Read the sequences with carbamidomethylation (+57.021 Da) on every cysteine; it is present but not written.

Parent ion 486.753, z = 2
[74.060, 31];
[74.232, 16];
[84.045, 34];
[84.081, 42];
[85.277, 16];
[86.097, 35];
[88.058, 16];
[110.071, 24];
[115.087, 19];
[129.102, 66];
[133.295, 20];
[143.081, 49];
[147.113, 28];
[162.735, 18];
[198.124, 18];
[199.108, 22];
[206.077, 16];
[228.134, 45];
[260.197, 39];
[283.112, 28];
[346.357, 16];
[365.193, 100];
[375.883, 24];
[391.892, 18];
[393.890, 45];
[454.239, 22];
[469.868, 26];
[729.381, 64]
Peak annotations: imm. T (74.060), imm. E-H2O (84.045), imm. K-NH3 (84.081), a2+ (115.087), y1-H2O+ (129.102), b2+ (143.081), y1+ (147.113), y6++ (365.193), y6+ (729.381)
Match: AATPEQVEK (prob. 0.90)
Elemental formula: C41H69N11O16
Backbone bonds with an ion: 3 of 8
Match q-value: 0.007
Protein: Phosphoribosylaminoimidazole-succinocarboxamide synthase (purC, A0ABM5LTP0)
Protein positions: 144-152
Precursor neutral mass: 971.491 Da

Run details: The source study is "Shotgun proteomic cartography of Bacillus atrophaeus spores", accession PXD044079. Derived from Bacillus atrophaeus ATCC 9372. Recorded for this sample: strain: ATCC 9372; material: spores; extract: SDS-PAGE single band, trypsin digest. The protease used was trypsin. Tandem mass spectra were obtained on Q Exactive HF.